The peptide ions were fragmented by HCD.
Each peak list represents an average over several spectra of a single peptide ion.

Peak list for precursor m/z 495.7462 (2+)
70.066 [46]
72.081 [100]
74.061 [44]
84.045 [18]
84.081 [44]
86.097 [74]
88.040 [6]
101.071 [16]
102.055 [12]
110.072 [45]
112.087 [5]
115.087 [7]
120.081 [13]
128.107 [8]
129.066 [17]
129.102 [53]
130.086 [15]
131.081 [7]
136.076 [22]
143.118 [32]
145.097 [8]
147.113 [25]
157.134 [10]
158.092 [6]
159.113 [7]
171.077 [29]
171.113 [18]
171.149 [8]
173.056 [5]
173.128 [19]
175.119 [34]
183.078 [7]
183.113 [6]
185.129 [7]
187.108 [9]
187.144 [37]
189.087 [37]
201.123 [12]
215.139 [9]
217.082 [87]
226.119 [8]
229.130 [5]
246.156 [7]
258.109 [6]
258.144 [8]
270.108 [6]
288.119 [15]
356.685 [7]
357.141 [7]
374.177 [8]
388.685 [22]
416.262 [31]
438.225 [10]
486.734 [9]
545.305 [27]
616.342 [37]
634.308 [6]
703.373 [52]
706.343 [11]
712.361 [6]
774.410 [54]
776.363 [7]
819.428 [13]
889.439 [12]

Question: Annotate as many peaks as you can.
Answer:
175.119  y1 +R
246.156  y2 +A
416.262  y4 +GL
545.305  y5 +E
616.342  y6 +A
703.373  y7 +S
774.410  y8 +A
889.439  y9 +D
217.082  b2 +TD
288.119  b3 +A
158.092  y1-NH3
229.130  y2-NH3
270.108  b3-H2O
357.141  b4-H2O
74.061  a1
189.087  a2
143.118  internal GL-CO
157.134  internal LA-CO
171.113  internal GL
185.129  internal LA
258.109  internal AEG
84.045  imm E-H2O
86.097  imm L/I
88.040  imm D
102.055  imm E
112.087  imm R-NH3

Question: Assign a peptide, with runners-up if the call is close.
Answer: TDASAEGLAR
Posterior probability: 99%

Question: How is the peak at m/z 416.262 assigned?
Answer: The annotation at m/z 416.262 is y4, which stands for the last 4 residues (GLAR), charge 1+.

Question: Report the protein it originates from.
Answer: Probable acetyl-CoA acetyltransferase (yqeF, Q46939), residues 221 to 230.

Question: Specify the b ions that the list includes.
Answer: b2 and b3.